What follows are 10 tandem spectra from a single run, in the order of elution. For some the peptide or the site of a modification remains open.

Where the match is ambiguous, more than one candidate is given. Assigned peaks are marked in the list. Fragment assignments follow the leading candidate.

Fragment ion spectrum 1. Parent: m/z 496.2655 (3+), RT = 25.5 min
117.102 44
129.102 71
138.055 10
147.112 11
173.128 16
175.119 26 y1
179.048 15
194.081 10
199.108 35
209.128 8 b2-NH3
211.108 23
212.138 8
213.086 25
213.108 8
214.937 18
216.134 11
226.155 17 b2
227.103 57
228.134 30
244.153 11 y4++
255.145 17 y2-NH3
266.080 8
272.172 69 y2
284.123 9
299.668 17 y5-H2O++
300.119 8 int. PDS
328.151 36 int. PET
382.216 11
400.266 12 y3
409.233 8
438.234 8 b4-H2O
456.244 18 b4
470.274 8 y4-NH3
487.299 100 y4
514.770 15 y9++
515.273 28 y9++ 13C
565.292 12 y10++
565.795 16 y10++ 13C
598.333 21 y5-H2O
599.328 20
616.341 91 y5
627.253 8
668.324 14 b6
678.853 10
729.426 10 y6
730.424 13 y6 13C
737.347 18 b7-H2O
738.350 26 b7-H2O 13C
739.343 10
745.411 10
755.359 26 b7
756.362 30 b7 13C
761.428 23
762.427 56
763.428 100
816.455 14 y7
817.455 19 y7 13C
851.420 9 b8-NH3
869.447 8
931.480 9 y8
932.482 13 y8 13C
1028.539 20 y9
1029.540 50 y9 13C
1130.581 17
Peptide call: KPETPDSLESKPR as its M+3 isotope, secure, 99%
Monoisotopic mass: 1482.7678 Da; Source protein: Tubby-related protein 1 (Tulp1, Q9Z273); Location: 45-57; Precursor neutral mass: 1485.775 Da (M+3 peak); Stretches of unproven order: K1-P2

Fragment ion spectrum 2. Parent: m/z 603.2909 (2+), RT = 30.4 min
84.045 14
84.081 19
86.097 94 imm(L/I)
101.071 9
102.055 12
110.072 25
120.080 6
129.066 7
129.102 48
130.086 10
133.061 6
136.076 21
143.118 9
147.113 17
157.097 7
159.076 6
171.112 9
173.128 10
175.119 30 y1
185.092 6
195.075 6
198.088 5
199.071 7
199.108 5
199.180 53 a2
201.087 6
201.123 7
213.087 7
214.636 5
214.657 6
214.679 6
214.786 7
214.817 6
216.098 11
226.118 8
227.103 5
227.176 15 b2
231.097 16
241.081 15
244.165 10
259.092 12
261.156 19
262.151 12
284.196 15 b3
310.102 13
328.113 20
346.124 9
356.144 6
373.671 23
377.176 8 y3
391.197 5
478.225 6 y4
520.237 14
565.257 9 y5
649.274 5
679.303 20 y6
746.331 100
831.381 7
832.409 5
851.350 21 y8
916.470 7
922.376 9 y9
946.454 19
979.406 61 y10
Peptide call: LLGAGDNSTSDR, secure, 99%
Monoisotopic mass: 1204.5684 Da; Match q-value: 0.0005; Source protein: Coiled-coil domain-containing protein 9 (Ccdc9, Q8VC31); Location: 138-149; Precursor neutral mass: 1204.567 Da; Stretches of unproven order: G5-D6, S10-D11

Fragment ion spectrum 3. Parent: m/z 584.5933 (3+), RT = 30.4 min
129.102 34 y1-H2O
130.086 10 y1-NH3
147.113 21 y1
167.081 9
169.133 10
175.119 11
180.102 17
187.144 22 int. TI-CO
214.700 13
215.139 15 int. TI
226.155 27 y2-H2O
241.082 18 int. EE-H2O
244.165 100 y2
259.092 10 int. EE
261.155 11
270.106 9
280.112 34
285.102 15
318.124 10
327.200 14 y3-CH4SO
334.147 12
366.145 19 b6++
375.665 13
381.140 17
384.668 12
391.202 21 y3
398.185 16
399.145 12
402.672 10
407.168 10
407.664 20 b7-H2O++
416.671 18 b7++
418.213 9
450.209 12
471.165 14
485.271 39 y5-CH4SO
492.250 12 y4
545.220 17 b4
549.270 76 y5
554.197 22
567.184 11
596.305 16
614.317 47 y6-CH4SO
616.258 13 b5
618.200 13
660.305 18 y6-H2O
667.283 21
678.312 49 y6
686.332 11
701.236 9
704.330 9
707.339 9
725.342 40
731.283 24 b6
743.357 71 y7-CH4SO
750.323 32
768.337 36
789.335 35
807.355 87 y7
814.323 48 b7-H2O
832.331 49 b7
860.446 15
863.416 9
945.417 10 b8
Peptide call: LMHM[Dioxidation]ADTIEEGTM[Oxidation]PK, uncertain, 55% / LM[Dioxidation]HMADTIEEGTM[Oxidation]PK, outside chance, 30%
Positional isomers that this scan does not fully resolve.
Precursor neutral mass: 1750.758 Da

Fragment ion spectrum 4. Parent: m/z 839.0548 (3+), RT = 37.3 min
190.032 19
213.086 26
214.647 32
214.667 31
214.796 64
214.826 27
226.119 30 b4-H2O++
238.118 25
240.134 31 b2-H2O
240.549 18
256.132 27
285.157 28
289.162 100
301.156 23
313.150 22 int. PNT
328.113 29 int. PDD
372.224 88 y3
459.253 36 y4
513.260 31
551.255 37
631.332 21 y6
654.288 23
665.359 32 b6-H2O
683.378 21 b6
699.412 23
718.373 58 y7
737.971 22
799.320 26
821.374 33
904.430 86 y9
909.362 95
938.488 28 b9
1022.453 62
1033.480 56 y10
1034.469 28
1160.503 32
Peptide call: EKPNTLPSAPDDSEEGESATSPQK as its M+1 isotope, probable, 90%
Monoisotopic mass: 2513.1405 Da; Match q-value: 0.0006; Source protein: Uncharacterized protein (Pdzph1, Q8BGR1); Location: 327-350; Precursor neutral mass: 2514.143 Da (M+1 peak); Stretches of unproven order: E1-L6, P7-A9, P10-E14, G16-E17, A19-T20, P22-K24

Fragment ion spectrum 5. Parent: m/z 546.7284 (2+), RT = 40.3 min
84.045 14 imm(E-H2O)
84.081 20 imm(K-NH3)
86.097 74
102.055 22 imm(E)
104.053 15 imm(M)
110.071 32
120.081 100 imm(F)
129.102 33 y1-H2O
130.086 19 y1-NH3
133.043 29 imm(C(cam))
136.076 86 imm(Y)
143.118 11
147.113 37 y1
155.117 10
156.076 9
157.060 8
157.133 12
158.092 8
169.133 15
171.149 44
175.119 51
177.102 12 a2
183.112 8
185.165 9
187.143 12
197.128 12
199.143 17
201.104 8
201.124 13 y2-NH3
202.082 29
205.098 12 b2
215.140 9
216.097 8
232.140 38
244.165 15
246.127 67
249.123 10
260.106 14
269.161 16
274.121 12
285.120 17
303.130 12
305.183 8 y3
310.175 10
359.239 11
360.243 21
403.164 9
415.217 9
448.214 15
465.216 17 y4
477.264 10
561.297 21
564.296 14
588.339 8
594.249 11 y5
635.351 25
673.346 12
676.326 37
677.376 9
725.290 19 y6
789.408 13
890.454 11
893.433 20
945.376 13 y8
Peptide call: FGYMEC[Carbamidomethyl]SAK, probable, 95%
Monoisotopic mass: 1091.4416 Da; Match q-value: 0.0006; Precursor neutral mass: 1091.442 Da; Stretches of unproven order: S7-A8

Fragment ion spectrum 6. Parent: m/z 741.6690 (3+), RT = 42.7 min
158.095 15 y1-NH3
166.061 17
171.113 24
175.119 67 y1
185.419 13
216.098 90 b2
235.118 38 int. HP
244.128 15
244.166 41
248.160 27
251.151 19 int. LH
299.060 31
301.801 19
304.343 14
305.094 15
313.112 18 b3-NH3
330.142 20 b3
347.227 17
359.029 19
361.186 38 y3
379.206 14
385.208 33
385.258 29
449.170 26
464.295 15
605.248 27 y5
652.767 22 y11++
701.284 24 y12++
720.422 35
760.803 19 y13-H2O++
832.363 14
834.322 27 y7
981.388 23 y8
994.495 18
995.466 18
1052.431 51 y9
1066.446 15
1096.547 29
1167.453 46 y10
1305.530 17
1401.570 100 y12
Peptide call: TNNLQLHPHDAFNDEDADR as its M+1 isotope, secure, 99%
Monoisotopic mass: 2220.9784 Da; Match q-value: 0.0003; Source protein: Nuclear protein MDM1 (Mdm1, Q9D067); Location: 657-675; Precursor neutral mass: 2221.985 Da (M+1 peak); Stretches of unproven order: T1-N2, L4-H7, N13-D14, E15-D16, A17-D18

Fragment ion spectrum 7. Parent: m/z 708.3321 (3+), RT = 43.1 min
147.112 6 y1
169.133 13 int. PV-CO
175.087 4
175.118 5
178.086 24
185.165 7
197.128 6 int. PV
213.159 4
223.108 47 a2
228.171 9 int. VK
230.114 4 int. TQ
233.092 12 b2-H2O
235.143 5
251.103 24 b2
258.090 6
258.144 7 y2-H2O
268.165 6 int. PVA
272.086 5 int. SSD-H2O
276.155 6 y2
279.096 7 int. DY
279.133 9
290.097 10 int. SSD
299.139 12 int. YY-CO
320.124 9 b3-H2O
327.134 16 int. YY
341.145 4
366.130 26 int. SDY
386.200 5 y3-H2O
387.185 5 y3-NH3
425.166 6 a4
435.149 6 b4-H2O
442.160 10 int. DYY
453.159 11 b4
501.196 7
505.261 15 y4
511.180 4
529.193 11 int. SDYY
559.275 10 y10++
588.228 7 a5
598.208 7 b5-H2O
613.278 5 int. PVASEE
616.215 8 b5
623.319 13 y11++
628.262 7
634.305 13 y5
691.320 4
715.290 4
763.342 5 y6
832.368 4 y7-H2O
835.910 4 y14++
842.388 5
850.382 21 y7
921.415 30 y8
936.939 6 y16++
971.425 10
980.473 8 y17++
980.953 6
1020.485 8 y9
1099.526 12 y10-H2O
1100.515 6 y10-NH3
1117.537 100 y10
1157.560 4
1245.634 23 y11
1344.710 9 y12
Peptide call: YSSDYYVKPVASEETQEK, secure, 99%
Monoisotopic mass: 2121.9742 Da; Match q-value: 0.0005; Source protein: S-arrestin (Sag, P20443); Location: 251-268; Precursor neutral mass: 2121.974 Da; Stretches of unproven order: S3-D4, T15-Q16

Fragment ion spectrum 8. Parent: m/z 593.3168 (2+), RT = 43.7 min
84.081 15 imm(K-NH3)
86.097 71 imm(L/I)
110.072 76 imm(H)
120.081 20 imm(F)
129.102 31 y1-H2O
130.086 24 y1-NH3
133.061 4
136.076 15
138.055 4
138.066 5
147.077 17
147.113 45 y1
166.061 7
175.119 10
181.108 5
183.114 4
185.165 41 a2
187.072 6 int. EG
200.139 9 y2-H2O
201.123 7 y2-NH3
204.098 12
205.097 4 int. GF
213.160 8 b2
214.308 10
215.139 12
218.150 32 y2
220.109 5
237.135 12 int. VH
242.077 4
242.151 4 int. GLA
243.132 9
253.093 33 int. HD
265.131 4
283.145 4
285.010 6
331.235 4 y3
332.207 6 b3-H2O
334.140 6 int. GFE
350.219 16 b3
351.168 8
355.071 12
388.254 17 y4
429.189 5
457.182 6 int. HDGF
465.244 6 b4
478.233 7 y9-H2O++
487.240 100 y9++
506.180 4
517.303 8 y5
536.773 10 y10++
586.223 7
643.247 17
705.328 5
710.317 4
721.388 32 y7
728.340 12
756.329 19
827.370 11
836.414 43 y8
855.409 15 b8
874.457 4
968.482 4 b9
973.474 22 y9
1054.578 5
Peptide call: IVHDGFEGLAK, secure, 99%
Monoisotopic mass: 1184.6190 Da; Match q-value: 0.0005; Source protein: ATP-dependent 6-phosphofructokinase, liver type (Pfkl, P12382); Location: 434-444; Precursor neutral mass: 1184.619 Da; Stretches of unproven order: G5-F6

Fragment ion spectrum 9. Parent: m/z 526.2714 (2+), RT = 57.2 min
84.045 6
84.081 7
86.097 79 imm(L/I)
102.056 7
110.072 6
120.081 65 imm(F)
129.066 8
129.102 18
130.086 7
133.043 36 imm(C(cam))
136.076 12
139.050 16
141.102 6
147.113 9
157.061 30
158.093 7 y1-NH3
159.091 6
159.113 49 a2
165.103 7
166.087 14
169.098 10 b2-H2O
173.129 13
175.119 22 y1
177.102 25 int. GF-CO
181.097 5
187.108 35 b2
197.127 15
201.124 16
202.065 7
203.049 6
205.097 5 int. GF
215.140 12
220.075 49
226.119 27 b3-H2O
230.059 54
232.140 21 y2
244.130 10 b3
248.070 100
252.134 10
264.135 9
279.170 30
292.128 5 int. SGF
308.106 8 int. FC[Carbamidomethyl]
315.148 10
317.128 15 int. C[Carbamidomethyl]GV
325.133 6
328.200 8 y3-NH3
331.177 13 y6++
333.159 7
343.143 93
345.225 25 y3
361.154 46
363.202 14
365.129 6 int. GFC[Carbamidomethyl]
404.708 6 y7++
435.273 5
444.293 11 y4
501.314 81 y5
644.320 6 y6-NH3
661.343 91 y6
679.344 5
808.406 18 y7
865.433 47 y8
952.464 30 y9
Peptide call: VSGFC[Carbamidomethyl]GVLGR, secure, 99%
Monoisotopic mass: 1050.5280 Da; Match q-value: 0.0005; Source protein: Retinal guanylyl cyclase 1 (Gucy2e, P52785); Location: 390-399; Precursor neutral mass: 1050.528 Da; Stretches of unproven order: none

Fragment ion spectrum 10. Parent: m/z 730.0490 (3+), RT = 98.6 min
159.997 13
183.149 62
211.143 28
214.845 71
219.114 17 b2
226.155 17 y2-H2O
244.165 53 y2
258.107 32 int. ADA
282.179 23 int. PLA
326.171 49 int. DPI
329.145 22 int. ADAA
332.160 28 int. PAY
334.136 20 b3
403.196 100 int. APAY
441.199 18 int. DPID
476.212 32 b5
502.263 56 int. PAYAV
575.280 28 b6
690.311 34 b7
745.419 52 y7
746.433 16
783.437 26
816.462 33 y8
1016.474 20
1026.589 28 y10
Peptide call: FADAAVDPIDFPLAPAYAVPK, probable, 90%
Monoisotopic mass: 2187.1252 Da; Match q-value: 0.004; Source protein: Acetyl-CoA acetyltransferase, mitochondrial (Acat1, Q8QZT1); Location: 312-332; Precursor neutral mass: 2187.125 Da; Stretches of unproven order: F1-A2, P8-F11, P12-L13, P15-V19, P20-K21

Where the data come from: The study covers Bos taurus and Mus musculus. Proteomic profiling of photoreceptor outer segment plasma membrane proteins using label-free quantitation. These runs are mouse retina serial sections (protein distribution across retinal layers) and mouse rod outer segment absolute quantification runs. Conditions of this sample: material: retina serial section; section number: 3. Enzyme: trypsin. Spectra were acquired by HCD fragmentation; the instrument was Q Exactive HF.